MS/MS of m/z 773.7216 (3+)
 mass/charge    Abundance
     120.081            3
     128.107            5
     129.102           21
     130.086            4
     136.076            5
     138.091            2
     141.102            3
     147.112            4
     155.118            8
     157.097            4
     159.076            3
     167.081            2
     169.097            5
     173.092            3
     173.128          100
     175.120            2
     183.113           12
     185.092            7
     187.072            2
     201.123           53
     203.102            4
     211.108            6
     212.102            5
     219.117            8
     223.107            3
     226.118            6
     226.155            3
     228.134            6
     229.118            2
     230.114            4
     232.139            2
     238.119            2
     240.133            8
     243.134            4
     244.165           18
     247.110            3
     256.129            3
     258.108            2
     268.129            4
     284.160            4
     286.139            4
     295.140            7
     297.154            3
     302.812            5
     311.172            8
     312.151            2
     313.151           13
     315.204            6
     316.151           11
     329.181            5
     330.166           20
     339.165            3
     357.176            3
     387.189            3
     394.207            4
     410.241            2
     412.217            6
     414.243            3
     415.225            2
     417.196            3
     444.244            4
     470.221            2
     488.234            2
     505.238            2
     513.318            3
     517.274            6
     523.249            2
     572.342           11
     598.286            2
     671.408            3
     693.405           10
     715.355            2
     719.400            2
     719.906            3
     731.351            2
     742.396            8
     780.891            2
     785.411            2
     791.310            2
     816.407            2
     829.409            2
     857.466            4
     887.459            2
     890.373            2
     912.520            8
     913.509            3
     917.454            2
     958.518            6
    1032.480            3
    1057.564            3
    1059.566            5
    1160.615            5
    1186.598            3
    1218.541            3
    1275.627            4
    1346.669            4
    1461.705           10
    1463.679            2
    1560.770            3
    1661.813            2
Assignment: SIEVGATTVDADTTTDAVKEAPK, 0.99
Modified residues: none; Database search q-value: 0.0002; From protein: RNA polymerase II degradation factor 1 (ALT_1622, A0AAN6BLA7); Residues: 193-215
Interpreted peaks:
- 147.11: y1
- 244.17: y2
- 315.20: y3
- 444.24: y4
- 572.34: y5
- 671.41: y6
- 857.47: y8
- 958.52: y9
- 1059.57: y10
- 1160.62: y11
- 1275.63: y12
- 1346.67: y13
- 1461.71: y14
- 731.35: y14^2+
- 1560.77: y15
- 780.89: y15^2+
- 1661.81: y16
- 917.45: y18^2+
- 201.12: b2
- 330.17: b3
- 129.10: y1-H2O
- 130.09: y1-NH3
- 226.16: y2-H2O
- 183.11: b2-H2O
- 312.15: b3-H2O
- 173.13: a2
- 141.10: internal AP-CO
- 157.10: internal VG
- 159.08: internal DA-CO
- 169.10: internal AP
- 173.09: internal AT
- 185.09: internal TT-H2O
- 187.07: internal DA
- 203.10: internal TT
- 211.11: internal EV-H2O
- 212.10: internal GAT-H2O
- 228.13: internal VGA
- 229.12: internal EV
- 230.11: internal GAT
- 243.13: internal IE
- 268.13: internal EVG-H2O
- 286.14: internal EVG
- 311.17: internal KEA-H2O
- 316.15: internal TVD
- 329.18: internal KEA
- 357.18: internal EVGA
- 387.19: internal TVDA
- 417.20: internal TTVD

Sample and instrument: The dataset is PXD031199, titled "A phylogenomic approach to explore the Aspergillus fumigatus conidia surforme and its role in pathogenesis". Sample conditions: material: conidial surface peptides (trypsin shaving); medium: potato dextrose agar. The proteins underwent trypsin digestion. The instrument used was Q Exactive HF.